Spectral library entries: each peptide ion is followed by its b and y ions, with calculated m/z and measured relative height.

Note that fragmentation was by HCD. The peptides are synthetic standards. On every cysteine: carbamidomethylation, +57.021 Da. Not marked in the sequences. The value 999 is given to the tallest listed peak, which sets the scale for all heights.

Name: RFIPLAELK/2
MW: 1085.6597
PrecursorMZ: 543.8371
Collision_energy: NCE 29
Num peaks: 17
147.113 300 y1
257.660 20 b4++
260.197 460 y2
314.202 10 b5++
349.721 50 b6++
389.239 30 y3
414.242 40 b7++
417.261 110 b3
460.277 40 y4
514.314 20 b4
627.398 160 b5
670.413 110 y6
698.435 260 b6
783.497 20 y7
827.477 999 b7
930.566 20 y8
940.561 290 b8

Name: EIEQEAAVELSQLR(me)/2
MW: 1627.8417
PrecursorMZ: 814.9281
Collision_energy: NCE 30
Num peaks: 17
189.135 110 y1
243.134 170 b2
302.219 30 y2
372.177 90 b3
430.277 100 y3
517.309 280 y4
629.278 100 b5
630.393 340 y5
700.315 50 b6
759.436 979 y6
771.352 50 b7
858.504 769 y7
929.541 969 y8
1000.579 999 y9
1129.621 639 y10
1257.680 240 y11
1386.722 130 y12

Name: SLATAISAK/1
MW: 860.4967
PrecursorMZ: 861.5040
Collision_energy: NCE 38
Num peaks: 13
147.113 361 y1
201.123 999 b2
218.150 313 y2
272.160 698 b3
305.182 915 y3
373.208 445 b4
418.266 361 y4
444.245 361 b5
489.303 180 y5
557.329 36 b6
590.351 120 y6
644.361 24 b7
661.388 72 y7

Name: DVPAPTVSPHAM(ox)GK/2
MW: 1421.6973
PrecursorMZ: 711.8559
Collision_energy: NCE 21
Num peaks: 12
215.103 20 b2
312.155 30 b3
383.193 60 b4
520.763 150 y10++
604.808 999 y12++
654.342 30 y13++
656.318 20 y6
680.361 20 b7
743.350 40 y7
1040.519 150 y10
1111.556 10 y11
1208.609 30 y12

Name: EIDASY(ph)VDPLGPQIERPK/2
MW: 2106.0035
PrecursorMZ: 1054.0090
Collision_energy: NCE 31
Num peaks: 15
147.113 20 y1
244.166 40 y2
400.267 80 y3
529.309 40 y4
567.835 90 y10++
642.393 30 y5
759.260 30 b6
867.505 180 y7
875.432 30 y15++
924.526 350 y8
932.946 50 y16++
973.355 30 b8
1134.663 999 y10
1249.690 230 y11
1348.758 90 y12

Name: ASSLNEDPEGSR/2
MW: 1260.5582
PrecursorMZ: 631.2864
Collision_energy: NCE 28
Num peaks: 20
159.076 60 b2
175.119 30 y1
246.108 90 b3
262.151 20 y2
319.172 110 y3
359.193 40 b4
448.215 30 y4
452.194 60 y8++
473.235 40 b5
508.736 50 y9++
545.268 999 y5
552.252 50 y10++
595.768 30 y11++
602.278 40 b6
660.295 470 y6
717.305 40 b7
789.337 360 y7
903.380 829 y8
1016.464 120 y9
1103.496 110 y10

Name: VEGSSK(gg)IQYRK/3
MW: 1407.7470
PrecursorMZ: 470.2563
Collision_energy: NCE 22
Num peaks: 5
229.118 210 b2
518.799 20 y7++
562.315 30 y8++
590.825 999 y9++
655.347 410 y10++

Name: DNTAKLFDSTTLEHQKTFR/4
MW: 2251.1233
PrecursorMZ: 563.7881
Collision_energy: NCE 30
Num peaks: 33
175.119 70 y1
265.632 20 b5++
322.187 40 y2
340.198 20 y5++
387.212 50 y9+++
395.708 30 b7++
408.727 180 y6++
420.895 30 y10+++
423.235 110 y3
449.905 40 y11+++
453.222 10 b8++
473.249 180 y7++
488.248 30 y12+++
529.791 380 y8++
537.271 60 y13+++
547.262 20 b10++
551.330 120 y4
580.315 929 y9++
617.664 40 y15+++
630.838 569 y10++
641.343 40 y16+++
643.341 190 b6
674.354 849 y11++
731.868 999 y12++
787.378 80 b14++
790.409 70 b7
805.402 589 y13++
816.448 200 y6
861.944 390 y14++
905.436 40 b8
945.490 130 y7
1058.574 40 y8
1159.622 30 y9

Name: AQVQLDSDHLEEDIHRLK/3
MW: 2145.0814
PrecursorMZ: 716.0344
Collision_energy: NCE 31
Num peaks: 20
147.113 70 y1
200.103 999 b2
260.197 20 y2
299.171 200 b3
333.724 10 y5++
416.298 100 y3
553.357 140 y4
645.352 310 y10++
666.441 220 y5
702.865 60 y11++
746.381 270 y12++
781.468 70 y6
803.895 420 y13++
860.437 689 y14++
910.510 120 y7
924.466 420 y15++
974.000 909 y16++
1039.553 170 y8
1152.637 130 y9
1289.696 70 y10

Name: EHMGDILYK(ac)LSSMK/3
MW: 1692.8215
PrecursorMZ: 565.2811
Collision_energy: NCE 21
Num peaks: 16
147.113 80 y1
365.185 130 y3
368.207 190 y6++
398.687 50 b7++
449.739 500 y7++
452.217 330 y4
480.218 40 b8++
506.281 70 y8++
565.301 999 y5
570.198 70 b5
665.329 50 b11++
683.282 799 b6
735.407 559 y6
796.366 529 b7
898.470 859 y7
959.429 140 b8

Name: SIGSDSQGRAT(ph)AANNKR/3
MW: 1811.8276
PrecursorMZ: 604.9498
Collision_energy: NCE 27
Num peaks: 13
175.119 20 y1
201.123 150 b2
258.145 30 b3
337.191 10 y6++
345.177 10 b4
569.777 30 y10++
633.807 10 y11++
673.374 30 y6
677.323 70 y12++
734.836 70 y13++
778.352 80 y14++
806.863 999 y15++
863.405 10 y16++

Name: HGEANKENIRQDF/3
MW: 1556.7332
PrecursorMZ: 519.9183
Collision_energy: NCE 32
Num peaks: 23
166.086 210 y1
195.088 350 b2
281.113 90 y2
324.130 260 b3
383.678 430 b7++
395.167 310 b4
440.699 200 b8++
509.210 519 b5
525.272 200 y8++
565.273 380 y4
575.292 100 b10++
582.294 60 y9++
617.812 150 y10++
637.305 240 b6
639.321 80 b11++
678.357 260 y5
682.334 70 y11++
696.834 170 b12++
710.844 669 y12++
766.348 40 b7
792.400 999 y6
921.442 619 y7
1049.537 40 y8